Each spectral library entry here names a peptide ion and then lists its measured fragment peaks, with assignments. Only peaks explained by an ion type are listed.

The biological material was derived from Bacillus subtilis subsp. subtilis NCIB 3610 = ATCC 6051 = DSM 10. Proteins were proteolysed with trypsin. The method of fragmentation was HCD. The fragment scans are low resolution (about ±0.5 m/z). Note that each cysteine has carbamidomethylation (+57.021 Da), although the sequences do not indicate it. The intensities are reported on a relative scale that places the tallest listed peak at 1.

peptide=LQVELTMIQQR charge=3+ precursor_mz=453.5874
225.11   0.12 [b2-NH3]
242.10   0.31 [b2]
324.12   0.32 [b3-NH3]
338.09   0.17 [y5 2+]
341.12   0.26 [b3]
388.91   0.14 [y6 2+]
413.21   0.09 [y3-H2O]
414.14   0.19 [y3-NH3]
431.17   1.00 [y3]
432.21   0.23 [y3 isotope]
470.22   0.20 [b4]
527.19   0.11 [y4-NH3]
544.23   0.90 [y4]
545.35   0.29 [y4 isotope]
675.24   0.43 [y5]
676.32   0.12 [y5 isotope]
776.35   0.12 [y6]
Confidence: 99%

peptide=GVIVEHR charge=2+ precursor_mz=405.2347
270.20   0.16 [b3]
270.90   0.10 [y4 2+]
294.15   0.04 [y2-H2O]
312.15   0.45 [y2]
327.33   0.31 [y5 2+]
441.14   0.55 [y3]
442.12   0.08 [y3 isotope]
480.22   0.03 [b5-H2O]
523.17   0.04 [y4-NH3]
540.22   1.00 [y4]
541.25   0.15 [y4 isotope]
653.25   0.72 [y5]
654.36   0.15 [y5 isotope]
Confidence: 99%